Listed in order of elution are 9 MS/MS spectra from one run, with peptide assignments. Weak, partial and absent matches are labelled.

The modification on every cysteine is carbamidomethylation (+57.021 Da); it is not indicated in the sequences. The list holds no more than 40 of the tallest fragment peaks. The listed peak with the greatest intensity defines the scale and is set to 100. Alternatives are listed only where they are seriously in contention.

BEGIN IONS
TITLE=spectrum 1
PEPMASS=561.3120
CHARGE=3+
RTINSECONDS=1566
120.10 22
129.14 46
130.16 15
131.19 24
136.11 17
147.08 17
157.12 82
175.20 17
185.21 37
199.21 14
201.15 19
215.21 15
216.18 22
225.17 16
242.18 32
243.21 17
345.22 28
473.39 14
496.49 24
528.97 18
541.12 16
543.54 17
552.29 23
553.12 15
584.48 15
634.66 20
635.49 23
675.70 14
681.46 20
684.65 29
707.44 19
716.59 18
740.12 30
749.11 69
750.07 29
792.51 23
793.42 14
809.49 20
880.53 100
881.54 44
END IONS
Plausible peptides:
#1 AIEVTSHDLIEKPTK via the M+1 peak (confidence 0.99)
Modified residues: none; Source protein: Endonuclease/exonuclease/phosphatase family domain-containing protein 1 (A0A913XVN5); Neutral mass: 1680.914 Da (M+1 peak)
Identified fragments:
mz,ion
129.14,y1-H2O+
147.08,y1+
157.12,a2+
185.21,b2+
345.22,y3+
473.39,y4+
541.12,y9++
584.48,y10++
684.65,y12++
740.12,y13-H2O++
749.11,y13++

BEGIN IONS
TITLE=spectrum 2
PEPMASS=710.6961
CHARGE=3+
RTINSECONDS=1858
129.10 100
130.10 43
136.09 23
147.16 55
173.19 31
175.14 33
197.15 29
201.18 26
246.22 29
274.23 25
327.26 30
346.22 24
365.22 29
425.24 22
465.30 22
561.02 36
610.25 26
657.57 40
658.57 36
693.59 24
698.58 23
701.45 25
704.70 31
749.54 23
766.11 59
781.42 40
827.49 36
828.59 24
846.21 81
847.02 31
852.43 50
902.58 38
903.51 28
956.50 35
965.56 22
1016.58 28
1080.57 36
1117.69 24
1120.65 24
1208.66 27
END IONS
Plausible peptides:
#1 ARLDELEEKQEQDAEVVK via the M+1 peak (confidence 0.90)
Modified residues: none; Source protein: Tropomyosin (A0A913WTM8); Neutral mass: 2129.066 Da (M+1 peak)
Identified fragments:
mz,ion
129.10,y1-H2O+
147.16,y1+
173.19,y3++
246.22,y2+
327.26,y3-H2O+
698.58,b6+
704.70,precursor-H2O+++
827.49,b7+
956.50,b8+

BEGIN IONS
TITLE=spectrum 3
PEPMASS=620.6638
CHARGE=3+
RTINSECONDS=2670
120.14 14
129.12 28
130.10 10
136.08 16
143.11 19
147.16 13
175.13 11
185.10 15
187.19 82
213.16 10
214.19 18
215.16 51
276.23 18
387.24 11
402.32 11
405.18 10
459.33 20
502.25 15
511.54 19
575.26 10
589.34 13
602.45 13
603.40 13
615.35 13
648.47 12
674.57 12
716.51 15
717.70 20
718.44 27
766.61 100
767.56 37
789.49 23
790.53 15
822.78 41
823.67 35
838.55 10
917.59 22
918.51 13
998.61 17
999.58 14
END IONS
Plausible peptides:
#1 TILPSSDDIKAEAIETR via the M+1 peak (confidence 0.99)
Modified residues: none; Source protein: Thypedin (A0A913YEG0); Neutral mass: 1858.970 Da (M+1 peak)
Identified fragments:
mz,ion
175.13,y1+
187.19,a2+
215.16,b2+
276.23,y2+
387.24,y3-H2O+
405.18,y3+
459.33,y8++
511.54,y14+++
589.34,y5+
674.57,y12++
718.44,y6+
766.61,y14++
789.49,y7+
790.53,y7+ isotope
822.78,y15++
917.59,y8+
918.51,y8+ isotope

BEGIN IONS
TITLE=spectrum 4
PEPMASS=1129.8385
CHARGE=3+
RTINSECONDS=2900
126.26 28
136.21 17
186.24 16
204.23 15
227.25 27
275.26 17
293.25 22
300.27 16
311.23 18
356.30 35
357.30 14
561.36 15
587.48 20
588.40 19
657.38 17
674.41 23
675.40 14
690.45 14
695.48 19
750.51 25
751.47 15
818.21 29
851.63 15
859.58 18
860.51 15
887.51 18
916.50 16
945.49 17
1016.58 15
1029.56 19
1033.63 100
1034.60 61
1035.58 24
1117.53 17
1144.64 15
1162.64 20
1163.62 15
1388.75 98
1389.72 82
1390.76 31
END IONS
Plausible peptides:
#1 ADIQCKDNGDGSCNVTYVPEEPGEYNINVK via the M+2 peak (confidence 0.90)
Modified residues: only the fixed ones; Source protein: Calponin-homology (CH) domain-containing protein (A0A913WYH0); Neutral mass: 3386.494 Da (M+2 peak)
Identified fragments:
mz,ion
136.21,Imm-Y
300.27,b3+
587.48,y5+
750.51,y6+
751.47,y6+ isotope
818.21,b15++
859.58,b16-H2O++
945.49,b8+
1016.58,y9-NH3+
1029.56,y27+++
1033.63,y9+
1034.60,y9+ isotope
1117.53,b10+
1144.64,y10-H2O+
1162.64,y10+
1163.62,y10+ isotope
1388.75,y12+
1389.72,y12+ isotope

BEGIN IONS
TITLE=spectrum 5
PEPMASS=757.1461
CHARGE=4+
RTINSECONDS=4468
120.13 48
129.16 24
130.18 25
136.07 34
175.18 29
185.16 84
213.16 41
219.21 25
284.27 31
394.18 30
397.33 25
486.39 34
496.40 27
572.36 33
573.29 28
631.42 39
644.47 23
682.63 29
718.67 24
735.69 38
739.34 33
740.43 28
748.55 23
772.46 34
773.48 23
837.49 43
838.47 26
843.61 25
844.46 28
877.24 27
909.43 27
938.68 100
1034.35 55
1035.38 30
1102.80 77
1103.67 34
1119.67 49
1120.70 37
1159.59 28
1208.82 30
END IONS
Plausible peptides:
#1 IVSPVLVIHGTEDEVIDFSHGLSIYER via the M+1 peak (confidence 0.90)
Modified residues: none; Neutral mass: 3024.555 Da (M+1 peak)
Identified fragments:
mz,ion
120.13,Imm-F
136.07,Imm-Y
175.18,y1+
185.16,a2+
213.16,b2+
397.33,b4+
496.40,b5+
735.69,y19+++
837.49,y7+
838.47,y7+ isotope
877.24,y23+++
909.43,y24+++ or b17++
1034.35,y18++
1102.80,y19++
1208.82,y21++ or y10+

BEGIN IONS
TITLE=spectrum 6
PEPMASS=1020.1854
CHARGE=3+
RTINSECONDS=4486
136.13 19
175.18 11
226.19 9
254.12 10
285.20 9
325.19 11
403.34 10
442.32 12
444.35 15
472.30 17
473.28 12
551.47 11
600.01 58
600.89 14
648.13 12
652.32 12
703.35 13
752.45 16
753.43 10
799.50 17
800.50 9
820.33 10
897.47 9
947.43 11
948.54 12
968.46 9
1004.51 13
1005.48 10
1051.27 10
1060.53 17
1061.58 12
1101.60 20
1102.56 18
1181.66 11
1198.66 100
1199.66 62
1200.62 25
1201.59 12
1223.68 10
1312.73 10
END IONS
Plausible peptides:
#1 GPVAFPTEPPFTAYVGNLPPSTIQGDLDR via the M+2 peak (confidence 0.90)
Modified residues: none; Neutral mass: 3057.534 Da (M+2 peak)
Identified fragments:
mz,ion
136.13,Imm-Y
175.18,y1+
226.19,a3+
254.12,b3+
285.20,b6++
325.19,b4+
403.34,y3+
444.35,a5+
472.30,b5+
600.01,y11++
652.32,b7-H2O+
703.35,y6+
799.50,b8+
800.50,b8+ isotope
1004.51,y9+
1005.48,y9+ isotope
1101.60,y10+
1102.56,y10+ isotope
1181.66,y11-NH3+
1198.66,y11+
1199.66,y11+ isotope
1223.68,b12-H2O+
1312.73,b13+

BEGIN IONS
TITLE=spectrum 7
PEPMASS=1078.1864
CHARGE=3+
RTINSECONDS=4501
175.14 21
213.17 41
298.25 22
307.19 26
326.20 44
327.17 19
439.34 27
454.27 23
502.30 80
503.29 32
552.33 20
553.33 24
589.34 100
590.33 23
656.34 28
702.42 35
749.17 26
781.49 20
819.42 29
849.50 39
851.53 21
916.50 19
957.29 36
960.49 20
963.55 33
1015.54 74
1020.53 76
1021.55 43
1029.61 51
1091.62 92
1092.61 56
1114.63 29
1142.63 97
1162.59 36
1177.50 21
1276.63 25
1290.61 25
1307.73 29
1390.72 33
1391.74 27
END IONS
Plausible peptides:
#1 SAVDQCVAECGLPDIIINNAAGNFISPTER via the M+1 peak (confidence 0.90)
Modified residues: only the fixed ones; Source protein: 2,4-dienoyl-CoA reductase (A0A913WS86); Neutral mass: 3231.537 Da (M+1 peak)
Identified fragments:
mz,ion
175.14,y1+
502.30,y4+
503.29,y4+ isotope
589.34,y5+
590.33,y5+ isotope
702.42,y6+
849.50,y7+
960.49,b9+
963.55,y8+
1020.53,y9+
1021.55,y9+ isotope
1091.62,y10+
1092.61,y10+ isotope
1162.59,y11+
1177.50,b11+
1276.63,y12+
1290.61,b12+
1390.72,y13+
1391.74,y13+ isotope

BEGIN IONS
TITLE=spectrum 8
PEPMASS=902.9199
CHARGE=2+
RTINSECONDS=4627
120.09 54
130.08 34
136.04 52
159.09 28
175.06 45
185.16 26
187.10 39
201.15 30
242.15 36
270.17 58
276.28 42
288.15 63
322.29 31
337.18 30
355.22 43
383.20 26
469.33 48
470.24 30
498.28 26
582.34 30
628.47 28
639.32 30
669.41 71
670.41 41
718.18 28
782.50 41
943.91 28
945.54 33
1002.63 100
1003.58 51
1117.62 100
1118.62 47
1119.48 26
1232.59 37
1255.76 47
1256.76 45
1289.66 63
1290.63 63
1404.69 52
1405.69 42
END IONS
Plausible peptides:
#1 EGTLDGDN(deam)GYISLFFR (confidence 0.95)
Modified residues: deamidation on N8; Source protein: Neurexin-4 (A0A913WRN9); Neutral mass: 1803.825 Da
Identified fragments:
mz,ion
120.09,Imm-F
136.04,Imm-Y
159.09,a2+
175.06,y1+
187.10,b2+
270.17,b3-H2O+
288.15,b3+
322.29,y2+
383.20,b4-H2O+
469.33,y3+
498.28,b5-H2O+
582.34,y4+
669.41,y5+
670.41,y5+ isotope
782.50,y6+
945.54,y7+
1002.63,y8+
1003.58,y8+ isotope
1117.62,y9+
1118.62,y9+ isotope
1232.59,y10+
1289.66,y11+
1290.63,y11+ isotope
1404.69,y12+
1405.69,y12+ isotope

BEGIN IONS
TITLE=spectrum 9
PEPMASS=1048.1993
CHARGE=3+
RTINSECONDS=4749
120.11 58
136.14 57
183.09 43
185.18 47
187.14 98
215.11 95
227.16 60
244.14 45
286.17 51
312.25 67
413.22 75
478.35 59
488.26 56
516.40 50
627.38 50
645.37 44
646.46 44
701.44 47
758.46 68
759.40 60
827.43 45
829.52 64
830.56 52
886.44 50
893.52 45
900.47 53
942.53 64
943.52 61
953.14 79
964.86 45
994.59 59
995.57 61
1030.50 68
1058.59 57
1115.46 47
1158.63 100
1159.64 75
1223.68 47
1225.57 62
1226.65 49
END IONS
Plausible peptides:
#1 DVAPEGETLAETNANLDEITDLALELQKK via the M+2 peak (confidence 0.80)
Neutral mass: 3141.576 Da (M+2 peak)
Identified fragments:
mz,ion
187.14,a2+
215.11,b2+
286.17,b3+
516.40,y4+
645.37,y5+
758.46,y6+
829.52,y7+
942.53,y8+
964.86,y17++
1115.46,y20++
1158.63,y10+
1159.64,y10+ isotope

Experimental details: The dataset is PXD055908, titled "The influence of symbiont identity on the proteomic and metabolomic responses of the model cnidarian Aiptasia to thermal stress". The sample derives from Exaiptasia diaphana. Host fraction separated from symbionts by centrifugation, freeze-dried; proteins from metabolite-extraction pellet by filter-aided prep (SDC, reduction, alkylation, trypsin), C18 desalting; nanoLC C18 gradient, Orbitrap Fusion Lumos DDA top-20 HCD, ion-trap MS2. Sample details: material: host tissue fraction (symbionts removed). Proteolysis: trypsin. Setup: Orbitrap Fusion Lumos, HCD. Fragment masses are of low resolution, good to about 0.5 m/z.